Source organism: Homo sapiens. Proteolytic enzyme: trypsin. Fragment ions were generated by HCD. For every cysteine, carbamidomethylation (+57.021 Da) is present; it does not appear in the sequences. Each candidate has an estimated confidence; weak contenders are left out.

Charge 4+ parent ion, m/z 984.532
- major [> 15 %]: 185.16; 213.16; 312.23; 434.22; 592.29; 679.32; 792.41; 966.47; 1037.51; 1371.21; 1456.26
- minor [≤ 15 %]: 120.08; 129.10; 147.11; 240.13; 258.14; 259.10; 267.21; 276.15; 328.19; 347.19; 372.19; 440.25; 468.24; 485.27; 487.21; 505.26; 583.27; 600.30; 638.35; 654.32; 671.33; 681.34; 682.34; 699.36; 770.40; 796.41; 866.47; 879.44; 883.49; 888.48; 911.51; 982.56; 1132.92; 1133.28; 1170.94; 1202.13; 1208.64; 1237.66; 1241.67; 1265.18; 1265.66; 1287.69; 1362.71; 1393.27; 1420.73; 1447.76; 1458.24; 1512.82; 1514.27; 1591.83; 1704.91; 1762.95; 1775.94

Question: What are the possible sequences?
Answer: VLVLDSGNLIAVPDKNYIRPEIFFALASSLSSASAEK (confidence 99%)

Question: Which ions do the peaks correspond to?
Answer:
- 120.08: immonium F
- 129.10: y1-H2O
- 147.11: y1
- 185.16: a2
- 213.16: b2
- 258.14: y2-H2O
- 259.10: int(SGN)
- 276.15: y2
- 312.23: b3
- 328.19: int(VLD)
- 347.19: y3
- 372.19: int(SGNL)
- 434.22: y4
- 440.25: int(VPDK)
- 505.26: y5
- 592.29: y6
- 679.32: y7
- 792.41: y8
- 879.44: y9
- 911.51: b9
- 966.47: y10
- 1037.51: y11
- 1170.94: y33^3+
- 1208.64: y34^3+
- 1241.67: y35^3+
- 1265.18: y23^2+
- 1362.71: y25-NH3^2+
- 1371.21: y25^2+
- 1393.27: b25^2+
- 1420.73: y26^2+
- 1447.76: y27-NH3^2+
- 1456.26: y27^2+

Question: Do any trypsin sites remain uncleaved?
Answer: The enzyme failed to cut after K15, giving a count of 1.

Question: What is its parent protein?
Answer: Interleukin-37 (IL37, Q9NZH6), residues 69 to 105.

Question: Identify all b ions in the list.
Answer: b2, b3, b9 and b25.